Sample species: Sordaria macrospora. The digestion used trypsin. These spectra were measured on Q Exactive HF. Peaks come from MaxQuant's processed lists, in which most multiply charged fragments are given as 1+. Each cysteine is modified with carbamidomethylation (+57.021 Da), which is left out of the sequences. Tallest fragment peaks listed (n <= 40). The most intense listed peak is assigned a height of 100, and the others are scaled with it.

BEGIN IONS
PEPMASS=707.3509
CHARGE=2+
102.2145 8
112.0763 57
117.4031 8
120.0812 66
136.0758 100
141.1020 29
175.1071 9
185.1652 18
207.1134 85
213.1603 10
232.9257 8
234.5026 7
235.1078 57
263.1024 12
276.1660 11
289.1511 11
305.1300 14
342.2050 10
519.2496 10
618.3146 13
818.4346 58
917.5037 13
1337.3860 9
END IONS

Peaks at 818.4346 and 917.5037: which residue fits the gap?
Peak-to-peak difference 99.0691; matches valine (V), residue mass 99.0684.

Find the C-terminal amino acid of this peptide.
Arginine (R)

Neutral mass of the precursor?
Using (m/z − 1.00728) × 2, the mass is 1412.687 Da.

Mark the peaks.
276.1660 -> y2 +TR; 519.2496 -> y4 +NE; 618.3146 -> y5 +V; 818.4346 -> y7 +SL; 917.5037 -> y8 +V; 235.1078 -> b2 +AY; 207.1134 -> a2; 185.1652 -> int LV-CO; 213.1603 -> int LV; 263.1024 -> int FD; 120.0812 -> Imm-F; 136.0758 -> Imm-Y

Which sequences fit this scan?
AYFDVSLVNETR - secure, 99%

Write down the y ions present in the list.
y2, y4, y5, y7 and y8.